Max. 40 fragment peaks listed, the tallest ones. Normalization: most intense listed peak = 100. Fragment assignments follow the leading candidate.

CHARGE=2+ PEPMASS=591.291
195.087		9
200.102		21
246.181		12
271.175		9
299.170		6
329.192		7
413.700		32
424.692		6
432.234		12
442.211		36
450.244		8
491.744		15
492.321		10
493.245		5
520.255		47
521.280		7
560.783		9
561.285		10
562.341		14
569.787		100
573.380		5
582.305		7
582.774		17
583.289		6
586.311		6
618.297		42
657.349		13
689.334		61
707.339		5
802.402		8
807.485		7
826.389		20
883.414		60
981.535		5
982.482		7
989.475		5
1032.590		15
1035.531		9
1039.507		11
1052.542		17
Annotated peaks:
y3 432.234
y5 618.297
y6 689.334
y7 826.389
y7++ 413.700
y8 883.414
y8++ 442.211
y9 982.482
y9++ 491.744
y10 1039.507
y10++ 520.255
b2 200.102
b3 299.170
b5 493.245
a3 271.175
precursor-NH3++ 582.774
internal GH 195.087
Interpretation: [Carbamyl]-VGVGHAGEWAR
Confidence: secure, 99%
Formula: C51H76N18O15; Calculated mass: 1180.5738 Da; Explained intensity: 58%; Bonds covered: 7 of 10; From protein: DNA-3-methyladenine glycosylase (MPG, P29372); Organism: Homo sapiens; Observed mass: 1180.567 Da; Order taken from the database: G7-E8, W9-R11

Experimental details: Sample species: Homo sapiens. The study examines how HER2-positive BT-474 breast cancer cells respond to the kinase inhibitor lapatinib and how kinome reprogramming and signalling rewiring arise in an established lapatinib-resistant cell line model. Proteome, kinome and phosphoproteome were profiled by mass spectrometry in three biological replicates. Experimental condition: strain: BT-474; material: cultured breast cancer cells; extract: full proteome, hydrophilic strong anion exchange fractionation; fraction: 7. Enzyme used for proteolysis: trypsin. The peptide ions were fragmented by HCD.